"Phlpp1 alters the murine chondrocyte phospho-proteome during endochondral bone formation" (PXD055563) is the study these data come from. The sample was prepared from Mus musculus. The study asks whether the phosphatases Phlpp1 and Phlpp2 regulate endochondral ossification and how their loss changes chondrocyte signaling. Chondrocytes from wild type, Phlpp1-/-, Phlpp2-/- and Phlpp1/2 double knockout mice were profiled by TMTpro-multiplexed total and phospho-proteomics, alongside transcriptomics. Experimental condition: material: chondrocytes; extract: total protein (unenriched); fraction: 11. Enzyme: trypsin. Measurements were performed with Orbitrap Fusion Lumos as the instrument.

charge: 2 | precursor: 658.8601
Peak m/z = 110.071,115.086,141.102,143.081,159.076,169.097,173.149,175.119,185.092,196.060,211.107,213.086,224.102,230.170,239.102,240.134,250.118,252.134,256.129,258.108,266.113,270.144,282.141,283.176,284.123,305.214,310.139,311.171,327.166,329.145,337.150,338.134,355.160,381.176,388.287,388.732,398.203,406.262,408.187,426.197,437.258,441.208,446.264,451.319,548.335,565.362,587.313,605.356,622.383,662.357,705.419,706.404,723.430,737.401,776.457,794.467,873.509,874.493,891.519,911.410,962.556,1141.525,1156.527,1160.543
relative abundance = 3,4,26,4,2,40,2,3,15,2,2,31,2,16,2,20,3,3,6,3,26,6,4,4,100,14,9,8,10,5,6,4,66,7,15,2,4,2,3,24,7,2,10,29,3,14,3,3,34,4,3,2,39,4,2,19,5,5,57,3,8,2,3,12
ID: DPAAAPATGNK(tmtpro)
Confidence: 0.99
Elemental formula: C50[13C]7H94N14[15N]2O19; Calculated mass: 1315.7057 Da; Matched intensity: 85%; Bonds covered: 9 of 10; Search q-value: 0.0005
Ions assigned: internal AA-CO (115.086), internal PA-CO (141.102), internal AA (143.081), internal TG (159.076), internal PA (169.097), a2 (185.092), b2 (213.086), internal PAA (240.134), internal PAT-H2O (252.134), a3 (256.129), b3-H2O (266.113), internal PAT (270.144), b3 (284.123), cleaved tag (305.214), internal PAAA (311.171), a4 (327.166), b4-H2O (337.150), b4 (355.160), y5-H2O++ (388.732), a5 (398.203), b5-H2O (408.187), b5 (426.197), y6-H2O++ (437.258), internal PATGN (441.208), y6++ (446.264), y1 (451.319), y2-NH3 (548.335), y2 (565.362), y3-NH3 (605.356), y3 (622.383), y4-H2O (705.419), y4-NH3 (706.404), y4 (723.430), y5-H2O (776.457), y5 (794.467), y6-H2O (873.509), y6-NH3 (874.493), y6 (891.519), y7 (962.556)